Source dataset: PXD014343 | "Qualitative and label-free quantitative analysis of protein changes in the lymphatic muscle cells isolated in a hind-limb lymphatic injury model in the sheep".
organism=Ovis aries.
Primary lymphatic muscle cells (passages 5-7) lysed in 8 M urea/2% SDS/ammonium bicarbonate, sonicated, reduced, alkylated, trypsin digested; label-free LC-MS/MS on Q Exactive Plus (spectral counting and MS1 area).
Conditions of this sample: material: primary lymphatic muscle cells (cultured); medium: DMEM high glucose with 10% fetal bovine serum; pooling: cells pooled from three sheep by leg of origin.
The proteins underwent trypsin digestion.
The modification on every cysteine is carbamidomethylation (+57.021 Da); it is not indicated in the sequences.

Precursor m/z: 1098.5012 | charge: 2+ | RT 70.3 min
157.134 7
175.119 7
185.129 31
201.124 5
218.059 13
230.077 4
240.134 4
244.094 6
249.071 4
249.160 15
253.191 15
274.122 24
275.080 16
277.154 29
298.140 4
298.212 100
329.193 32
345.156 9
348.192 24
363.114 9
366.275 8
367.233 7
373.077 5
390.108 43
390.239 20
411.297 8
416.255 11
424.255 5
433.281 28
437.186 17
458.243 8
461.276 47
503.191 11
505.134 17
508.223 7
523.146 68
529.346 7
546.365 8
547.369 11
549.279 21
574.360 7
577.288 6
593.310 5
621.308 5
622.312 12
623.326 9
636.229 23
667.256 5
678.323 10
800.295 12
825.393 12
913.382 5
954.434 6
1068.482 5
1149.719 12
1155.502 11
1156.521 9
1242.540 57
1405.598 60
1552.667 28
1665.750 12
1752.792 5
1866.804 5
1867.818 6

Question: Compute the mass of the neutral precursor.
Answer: Result 2194.988 Da; calc: (m/z − 1.00728) × 2.

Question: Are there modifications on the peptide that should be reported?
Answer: Negative.

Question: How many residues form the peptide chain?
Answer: Length: 19 residues.

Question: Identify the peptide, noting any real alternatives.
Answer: VTQDSLFYSSNEFEGYPGR (0.99)

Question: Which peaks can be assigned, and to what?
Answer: 175.119 (y1+), 201.124 (b2+), 329.193 (y3+), 348.192 (int. SLF), 549.279 (y5+), 678.323 (y6+), 825.393 (y7+), 954.434 (y8+), 1068.482 (y9+), 1155.502 (y10+), 1242.540 (b11+), 1405.598 (y12+), 1552.667 (y13+), 1665.750 (y14+), 1752.792 (y15+), 1867.818 (b16+)

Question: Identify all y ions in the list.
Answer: y1, y3, y5, y6, y7, y8, y9, y10, y12, y13, y14 and y15.

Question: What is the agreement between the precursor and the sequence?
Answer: The m/z should be 1098.4976 in theory, so the error is +3.2 ppm.